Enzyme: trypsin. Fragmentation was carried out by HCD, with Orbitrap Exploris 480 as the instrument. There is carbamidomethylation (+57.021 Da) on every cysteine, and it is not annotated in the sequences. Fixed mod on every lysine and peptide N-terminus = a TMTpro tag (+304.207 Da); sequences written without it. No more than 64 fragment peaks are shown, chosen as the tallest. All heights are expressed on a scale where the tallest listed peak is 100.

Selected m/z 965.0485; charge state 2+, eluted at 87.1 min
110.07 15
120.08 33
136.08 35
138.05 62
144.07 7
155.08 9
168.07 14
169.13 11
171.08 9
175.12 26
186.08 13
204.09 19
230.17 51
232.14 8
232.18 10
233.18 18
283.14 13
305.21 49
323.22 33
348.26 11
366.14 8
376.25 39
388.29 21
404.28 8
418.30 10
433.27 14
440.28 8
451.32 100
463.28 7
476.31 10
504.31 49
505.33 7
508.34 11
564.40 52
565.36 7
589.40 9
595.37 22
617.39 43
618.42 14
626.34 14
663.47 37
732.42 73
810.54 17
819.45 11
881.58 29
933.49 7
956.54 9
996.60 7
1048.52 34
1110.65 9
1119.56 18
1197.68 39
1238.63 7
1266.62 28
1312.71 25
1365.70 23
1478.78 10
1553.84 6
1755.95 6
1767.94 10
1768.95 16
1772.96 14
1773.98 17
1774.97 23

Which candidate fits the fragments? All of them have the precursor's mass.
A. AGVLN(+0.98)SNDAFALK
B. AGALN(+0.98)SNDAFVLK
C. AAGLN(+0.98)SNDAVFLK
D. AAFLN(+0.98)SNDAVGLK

B; AGALN(+0.98)SNDAFVLK.

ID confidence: very strong
Fragment annotation: 451.32 -> y1, 564.40 -> y2, 663.47 -> y3, 810.54 -> y4, 881.58 -> y5, 996.60 -> y6, 1110.65 -> y7, 1197.68 -> y8, 1312.71 -> y9, 1553.84 -> y12, 376.25 -> b1, 433.27 -> b2, 504.31 -> b3, 617.39 -> b4, 732.42 -> b5, 819.45 -> b6, 933.49 -> b7, 1048.52 -> b8, 1119.56 -> b9, 1266.62 -> b10, 1365.70 -> b11, 1478.78 -> b12, 348.26 -> a1, 476.31 -> a3, 589.40 -> a4, 1238.63 -> a10, 956.54 -> prec-NH3(2+), 120.08 -> immonium F, 305.21 -> intact tag